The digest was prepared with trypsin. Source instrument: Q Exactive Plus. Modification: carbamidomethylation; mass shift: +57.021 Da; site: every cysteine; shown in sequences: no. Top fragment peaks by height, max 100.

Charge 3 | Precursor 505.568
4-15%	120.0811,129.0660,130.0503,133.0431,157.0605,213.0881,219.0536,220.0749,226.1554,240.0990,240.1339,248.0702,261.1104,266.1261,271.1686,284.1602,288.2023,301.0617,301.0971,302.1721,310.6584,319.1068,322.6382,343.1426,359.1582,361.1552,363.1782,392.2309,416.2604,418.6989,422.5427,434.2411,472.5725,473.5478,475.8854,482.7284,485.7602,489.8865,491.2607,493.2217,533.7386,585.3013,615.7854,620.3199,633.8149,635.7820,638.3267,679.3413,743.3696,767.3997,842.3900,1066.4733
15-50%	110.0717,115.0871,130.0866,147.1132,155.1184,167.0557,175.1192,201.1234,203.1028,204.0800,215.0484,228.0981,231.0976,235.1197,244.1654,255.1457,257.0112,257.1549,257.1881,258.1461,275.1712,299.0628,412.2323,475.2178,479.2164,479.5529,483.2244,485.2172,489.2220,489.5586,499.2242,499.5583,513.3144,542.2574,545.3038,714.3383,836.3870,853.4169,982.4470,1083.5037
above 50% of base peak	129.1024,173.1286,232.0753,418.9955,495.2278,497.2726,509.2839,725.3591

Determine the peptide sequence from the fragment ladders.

Precursor (3+) at m/z 505.568: neutral mass 1513.682 Da.

y ladder, read from the C-terminal end, beginning with water plus a proton (19.018):
y1 147.1132: +128.0954 = K
y2 275.1712: +128.0580 = Q
y3 412.2323: +137.0611 = H
y4 509.2839: +97.0516 = P
y5 638.3267: +129.0428 = E
y6 725.3591: +87.0324 = S
y7 853.4169: +128.0578 = Q
y9 1083.5037: +230.0868 = possibly E + T
Subtracting the last y ion from MH+: 431.19 = residues not identified by this step

Beginning at a proton (1.007), read the b ions from the N-terminus:
b2 232.0753: +231.0680 = possibly A + C(+57.02)
b3 319.1068: +87.0315 = S

b 319.1068 plus y 1083.5037 differs from the neutral mass plus two protons by 113.09 = L/I

So far the sequence reads [231.0680 Da]SL[230.0868 Da]QSEPHQK, with masses in place of the unread parts. Read L as L or I.

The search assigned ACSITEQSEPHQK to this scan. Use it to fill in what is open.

231.0680 = AC(+57.02) (calculated 231.068)
230.0868 = TE (calculated 230.090)
Whole peptide: calculated 1513.683 Da, measured 1513.682.

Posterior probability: 99%
Identified fragments:
y4 509.2839
y1-H2O 129.1024
b2 232.0753
y6 725.3591
imm(H) 110.0717
y2 275.1712
y9 1083.5037
a2 204.0800
y9²⁺ 542.2574
y1 147.1132
y7-NH3 836.3870
y7 853.4169
y3 412.2323
y2-NH3 258.1461
y1-NH3 130.0866
y4²⁺ 255.1457
y8-NH3²⁺ 483.2244
imm(C(cam)) 133.0431
b3-H2O 301.0971
int(PHQ) 363.1782
y5 638.3267
int(TEQ) 359.1582
int(CSI-H2O) 343.1426
y8-H2O²⁺ 482.7284
int(SIT) 302.1721
y5-H2O 620.3199
int(SIT-H2O) 284.1602
int(CSI) 361.1552
b3 319.1068
y5-H2O²⁺ 310.6584
y7-NH3²⁺ 418.6989
y9-NH3²⁺ 533.7386
y9-NH3 1066.4733